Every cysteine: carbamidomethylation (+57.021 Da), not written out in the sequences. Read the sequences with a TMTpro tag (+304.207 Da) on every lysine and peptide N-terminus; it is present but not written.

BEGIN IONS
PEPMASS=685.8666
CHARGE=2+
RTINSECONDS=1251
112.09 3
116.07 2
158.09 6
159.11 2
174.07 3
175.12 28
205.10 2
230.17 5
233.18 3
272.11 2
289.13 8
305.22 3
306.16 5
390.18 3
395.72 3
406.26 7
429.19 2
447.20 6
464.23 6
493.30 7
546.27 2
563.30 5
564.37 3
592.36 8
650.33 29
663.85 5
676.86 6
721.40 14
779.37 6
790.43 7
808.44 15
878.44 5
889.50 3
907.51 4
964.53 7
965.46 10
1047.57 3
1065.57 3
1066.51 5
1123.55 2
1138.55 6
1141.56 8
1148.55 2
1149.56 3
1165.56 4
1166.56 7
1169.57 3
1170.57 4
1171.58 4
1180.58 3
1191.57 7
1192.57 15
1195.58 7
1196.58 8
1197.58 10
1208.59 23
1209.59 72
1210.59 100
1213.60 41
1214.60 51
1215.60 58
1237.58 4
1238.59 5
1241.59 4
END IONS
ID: TSVESVGTMR
Probability correct: 0.99
Monoisotopic mass: 1369.7196 Da | Matched intensity: 29% | Cleavages seen: 9 of 9 | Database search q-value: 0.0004 | Protein match: Serine/threonine-protein kinase 3 (STK3, Q13188) | Precursor neutral mass: 1369.719 Da | Residues the ladder does not order: none
Identified fragments: y(6) at 650.33, y(1) at 175.12, b(5) at 808.44, b(4) at 721.40, b(3) at 592.36, y(2)-NH3 at 289.13, b(5)-H2O at 790.43, b(1) at 406.26, b(7) at 964.53, b(2) at 493.30, y(4) at 464.23, y(1)-NH3 at 158.09, y(4)-NH3 at 447.20, p-H2O 2+ at 676.86, y(7) at 779.37, y(8) at 878.44, y(2) at 306.16, y(5) at 563.30, b(6) at 907.51, R-NH3 immonium at 112.09, b(6)-H2O at 889.50, b(8) at 1065.57, a(3) at 564.37, intact tag at 305.22, b(8)-H2O at 1047.57, y(3)-NH3 at 390.18, y(5)-NH3 at 546.27

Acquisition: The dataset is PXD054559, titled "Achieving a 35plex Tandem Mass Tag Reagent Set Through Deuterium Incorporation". The sample is from Homo sapiens. Sample conditions: material: cells. Digestion protease: trypsin. Ion dissociation was performed by HCD.